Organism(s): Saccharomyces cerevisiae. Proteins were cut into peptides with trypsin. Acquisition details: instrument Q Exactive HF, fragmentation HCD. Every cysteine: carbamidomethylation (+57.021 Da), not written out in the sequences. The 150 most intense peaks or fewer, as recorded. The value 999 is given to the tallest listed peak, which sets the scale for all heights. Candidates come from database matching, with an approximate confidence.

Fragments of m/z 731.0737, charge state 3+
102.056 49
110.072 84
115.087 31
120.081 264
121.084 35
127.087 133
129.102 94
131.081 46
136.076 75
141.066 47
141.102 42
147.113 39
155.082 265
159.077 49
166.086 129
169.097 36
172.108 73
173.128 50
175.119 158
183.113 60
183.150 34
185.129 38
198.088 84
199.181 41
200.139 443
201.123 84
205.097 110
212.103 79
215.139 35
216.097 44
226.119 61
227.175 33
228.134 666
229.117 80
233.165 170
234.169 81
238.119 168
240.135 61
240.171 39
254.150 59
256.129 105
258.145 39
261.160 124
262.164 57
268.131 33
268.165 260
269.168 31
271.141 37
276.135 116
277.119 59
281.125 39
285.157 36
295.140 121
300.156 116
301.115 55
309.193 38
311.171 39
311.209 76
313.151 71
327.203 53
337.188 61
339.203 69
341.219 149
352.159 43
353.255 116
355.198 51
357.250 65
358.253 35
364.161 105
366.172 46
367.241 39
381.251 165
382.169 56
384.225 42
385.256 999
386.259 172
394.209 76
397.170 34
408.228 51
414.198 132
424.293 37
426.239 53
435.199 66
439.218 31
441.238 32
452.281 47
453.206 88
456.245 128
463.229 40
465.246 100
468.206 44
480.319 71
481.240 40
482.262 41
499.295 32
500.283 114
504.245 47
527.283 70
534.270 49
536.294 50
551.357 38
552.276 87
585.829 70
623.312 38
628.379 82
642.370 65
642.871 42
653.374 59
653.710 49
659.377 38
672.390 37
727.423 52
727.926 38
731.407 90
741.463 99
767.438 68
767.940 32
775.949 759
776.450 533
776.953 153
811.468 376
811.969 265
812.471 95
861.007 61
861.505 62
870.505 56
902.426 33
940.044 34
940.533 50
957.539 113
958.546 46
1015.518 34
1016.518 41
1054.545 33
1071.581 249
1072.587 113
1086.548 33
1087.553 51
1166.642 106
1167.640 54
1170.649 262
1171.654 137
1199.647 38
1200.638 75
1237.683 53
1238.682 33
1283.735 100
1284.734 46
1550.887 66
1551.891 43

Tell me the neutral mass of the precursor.
With 1.00728 as the proton mass, (m/z − 1.00728) × 3 = 2190.199 Da.

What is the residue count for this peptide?
It has 22 residues.

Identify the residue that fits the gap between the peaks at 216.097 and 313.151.
gap=97.054; residue=proline (P); residue mass=97.053

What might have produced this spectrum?
ASGPGTVAPGLIVNSELKDPLR - firm

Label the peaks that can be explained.
102.056 is imm. E, 127.087 is internal-GP-CO, 131.081 is a2, 141.066 is b2-H2O, 141.102 is internal-AP-CO, 155.082 is internal-GP, 159.077 is b2, 169.097 is internal-AP, 173.128 is internal-TV-CO, 175.119 is y1, 183.113 is internal-TV-H2O, 198.088 is b3-H2O, 199.181 is internal-LI-CO, 201.123 is internal-TV, 212.103 is internal-GPG, 216.097 is b3, 226.119 is internal-APG, 227.175 is internal-LI, 238.119 is internal-PGT-H2O, 240.135 is internal-GTV-H2O, 256.129 is internal-PGT, 258.145 is internal-GTV, 268.165 is internal-VAP, 269.168 is internal-VAP iso1, 285.157 is a4, 295.140 is b4-H2O, 313.151 is b4, 327.203 is internal-IVN, 339.203 is internal-APGL, 352.159 is b5-H2O, 355.198 is internal-PGTV, 381.251 is internal-PGLI, 385.256 is y3, 386.259 is y3 iso1, 453.206 is b6-H2O, 480.319 is internal-PGLIV, 500.283 is y4, 536.294 is y9 2+, 552.276 is b7-H2O, 585.829 is y10 2+, 623.312 is b8-H2O, 628.379 is y5, 642.370 is y11 2+, 642.871 is y11 2+ iso1, 659.377 is y19 3+, 727.423 is y13 2+, 727.926 is y13 2+ iso1, 741.463 is y6, 767.438 is y14-NH3 2+, 767.940 is y14-NH3 2+ iso1, 775.949 is y14 2+, 776.450 is y14 2+ iso1, 776.953 is y14 2+ iso2, 811.468 is y15 2+, 811.969 is y15 2+ iso1, 812.471 is y15 2+ iso2, 861.007 is y16 2+, 861.505 is y16 2+ iso1, 870.505 is y7, 940.044 is y18 2+, 957.539 is y8, 958.546 is y8 iso1, 1054.545 is y9-NH3, 1071.581 is y9, 1072.587 is y9 iso1, 1170.649 is y10, 1171.654 is y10 iso1, 1283.735 is y11, 1284.734 is y11 iso1, 1550.887 is y14, 1551.891 is y14 iso1